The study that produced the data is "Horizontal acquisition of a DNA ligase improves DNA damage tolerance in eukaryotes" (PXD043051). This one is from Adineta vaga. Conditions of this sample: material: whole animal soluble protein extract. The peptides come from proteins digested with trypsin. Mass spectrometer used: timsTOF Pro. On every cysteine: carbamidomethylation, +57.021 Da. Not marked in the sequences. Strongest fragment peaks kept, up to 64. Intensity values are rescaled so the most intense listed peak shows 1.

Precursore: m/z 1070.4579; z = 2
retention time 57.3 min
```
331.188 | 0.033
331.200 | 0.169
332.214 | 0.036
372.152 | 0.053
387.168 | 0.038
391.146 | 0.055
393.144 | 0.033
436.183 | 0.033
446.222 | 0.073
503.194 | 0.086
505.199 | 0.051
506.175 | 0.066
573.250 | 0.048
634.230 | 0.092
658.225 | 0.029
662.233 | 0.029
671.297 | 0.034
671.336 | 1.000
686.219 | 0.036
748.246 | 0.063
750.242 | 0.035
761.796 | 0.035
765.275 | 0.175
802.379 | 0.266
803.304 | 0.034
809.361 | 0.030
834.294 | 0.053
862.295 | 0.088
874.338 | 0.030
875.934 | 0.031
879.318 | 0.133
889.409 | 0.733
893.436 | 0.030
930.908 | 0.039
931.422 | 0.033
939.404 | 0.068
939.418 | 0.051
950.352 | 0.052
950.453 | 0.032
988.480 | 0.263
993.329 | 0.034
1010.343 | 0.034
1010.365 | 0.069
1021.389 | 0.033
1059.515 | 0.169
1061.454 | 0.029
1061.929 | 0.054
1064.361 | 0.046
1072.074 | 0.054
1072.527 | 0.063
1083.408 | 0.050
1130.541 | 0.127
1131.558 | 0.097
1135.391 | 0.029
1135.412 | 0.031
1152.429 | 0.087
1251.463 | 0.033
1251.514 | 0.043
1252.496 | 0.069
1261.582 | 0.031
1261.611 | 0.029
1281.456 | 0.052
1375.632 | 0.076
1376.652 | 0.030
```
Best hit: MMQDQMNMAAVSMPQDPSK
Probability: 99%
Elemental formula: C85H142N24O30S5
Precursor error: +4.0 ppm
Matched intensity: 75%
Protein match: ER membrane protein complex subunit 3 (BJG266_LOCUS19714, A0A814UG26)
Labelled peaks:
```
331.188 | 0.033 [?]
331.200 | 0.169 [y3]
332.214 | 0.036 [?]
372.152 | 0.053 [internal QDQ]
387.168 | 0.038 [?]
391.146 | 0.055 [b3]
393.144 | 0.033 [?]
436.183 | 0.033 [?]
446.222 | 0.073 [y4]
503.194 | 0.086 [internal MQDQ]
505.199 | 0.051 [?]
506.175 | 0.066 [b4]
573.250 | 0.048 [?]
634.230 | 0.092 [b5]
658.225 | 0.029 [?]
662.233 | 0.029 [?]
671.297 | 0.034 [?]
671.336 | 1.000 [y6]
686.219 | 0.036 [?]
748.246 | 0.063 [b6-NH3]
750.242 | 0.035 [?]
761.796 | 0.035 [?]
765.275 | 0.175 [b6]
802.379 | 0.266 [y7]
803.304 | 0.034 [?]
809.361 | 0.030 [y15-NH3 2+]
834.294 | 0.053 [?]
862.295 | 0.088 [b7-NH3]
874.338 | 0.030 [?]
875.934 | 0.031 [?]
879.318 | 0.133 [b7]
889.409 | 0.733 [y8]
893.436 | 0.030 [?]
930.908 | 0.039 [y17-NH3 2+]
931.422 | 0.033 [?]
939.404 | 0.068 [?]
939.418 | 0.051 [y17 2+]
950.352 | 0.052 [?]
950.453 | 0.032 [?]
988.480 | 0.263 [y9]
993.329 | 0.034 [b8-NH3]
1010.343 | 0.034 [?]
1010.365 | 0.069 [b8]
1021.389 | 0.033 [?]
1059.515 | 0.169 [y10]
1061.454 | 0.029 [precursor-H2O 2+]
1061.929 | 0.054 [precursor-NH3 2+]
1064.361 | 0.046 [b9-NH3]
1072.074 | 0.054 [?]
1072.527 | 0.063 [?]
1083.408 | 0.050 [?]
1130.541 | 0.127 [y11]
1131.558 | 0.097 [?]
1135.391 | 0.029 [?]
1135.412 | 0.031 [b10-NH3]
1152.429 | 0.087 [b10]
1251.463 | 0.033 [?]
1251.514 | 0.043 [b11]
1252.496 | 0.069 [?]
1261.582 | 0.031 [y12]
1261.611 | 0.029 [?]
1281.456 | 0.052 [?]
1375.632 | 0.076 [y13]
1376.652 | 0.030 [?]
```